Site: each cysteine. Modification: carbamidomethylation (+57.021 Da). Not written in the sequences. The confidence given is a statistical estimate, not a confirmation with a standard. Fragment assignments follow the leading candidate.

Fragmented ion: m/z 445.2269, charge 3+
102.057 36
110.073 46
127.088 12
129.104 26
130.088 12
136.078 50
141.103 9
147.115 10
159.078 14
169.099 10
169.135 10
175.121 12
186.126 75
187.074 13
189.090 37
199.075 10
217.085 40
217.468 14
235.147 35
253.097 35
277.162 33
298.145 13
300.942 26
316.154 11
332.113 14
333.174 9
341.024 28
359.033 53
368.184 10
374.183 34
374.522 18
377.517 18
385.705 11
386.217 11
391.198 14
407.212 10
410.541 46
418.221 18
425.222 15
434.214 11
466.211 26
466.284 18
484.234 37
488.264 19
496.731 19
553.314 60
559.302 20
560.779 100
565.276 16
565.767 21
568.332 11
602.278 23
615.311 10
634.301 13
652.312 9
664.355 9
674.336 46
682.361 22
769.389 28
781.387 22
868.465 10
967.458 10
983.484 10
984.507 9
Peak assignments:
| m/z | ion |
|---|---|
| 102.057 | immonium E |
| 110.073 | immonium H |
| 129.104 | y1-H2O |
| 130.088 | y1-NH3 |
| 136.078 | immonium Y |
| 147.115 | y1 |
| 186.126 | a2 |
| 277.162 | y4++ |
| 298.145 | int. VSE-H2O |
| 316.154 | int. VSE |
| 333.174 | b3-H2O |
| 407.212 | y10+++ |
| 466.211 | b4 |
| 466.284 | y3 |
| 553.314 | y4 |
| 560.779 | y9++ |
| 565.276 | b5 |
| 634.301 | b6-H2O |
| 652.312 | b6 |
| 664.355 | y5-H2O |
| 682.361 | y5 |
| 769.389 | y6 |
| 868.465 | y7 |
| 983.484 | y8 |
First choice: NVHDVSESYRK
Match probability: 99%
Modifications: none; Share of listed intensity explained: 44%; Cleavages seen: 9 of 10; Measured neutral mass: 1332.659 Da; Order not fixed by the main ion series: Y9-R10

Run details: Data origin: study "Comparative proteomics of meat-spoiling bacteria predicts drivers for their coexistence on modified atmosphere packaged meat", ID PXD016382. Proteins were cut into peptides with trypsin. The spectra come from Q Exactive HF-X, and fragmentation was by HCD.